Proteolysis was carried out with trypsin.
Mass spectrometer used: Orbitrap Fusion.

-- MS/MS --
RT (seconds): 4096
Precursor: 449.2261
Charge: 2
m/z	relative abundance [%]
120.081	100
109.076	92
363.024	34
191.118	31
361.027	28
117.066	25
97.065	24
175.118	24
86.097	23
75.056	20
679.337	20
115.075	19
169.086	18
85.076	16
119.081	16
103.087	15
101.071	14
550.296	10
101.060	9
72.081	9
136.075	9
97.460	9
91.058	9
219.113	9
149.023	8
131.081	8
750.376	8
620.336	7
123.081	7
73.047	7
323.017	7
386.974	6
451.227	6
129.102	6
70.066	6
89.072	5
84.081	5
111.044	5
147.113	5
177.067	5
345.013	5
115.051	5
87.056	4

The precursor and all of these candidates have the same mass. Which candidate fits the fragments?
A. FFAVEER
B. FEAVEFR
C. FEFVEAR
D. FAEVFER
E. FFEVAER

FAEVFER, labeled D. Count of matched b and y ions: 2 for A, 4 for B, 2 for C, 6 for D and 2 for E.

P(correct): 99%
Fragment assignments: 72.081 [imm V], 120.081 [imm F], 175.118 [y1], 191.118 [a2], 219.113 [b2], 451.227 [y3], 550.296 [y4], 679.337 [y5], 750.376 [y6]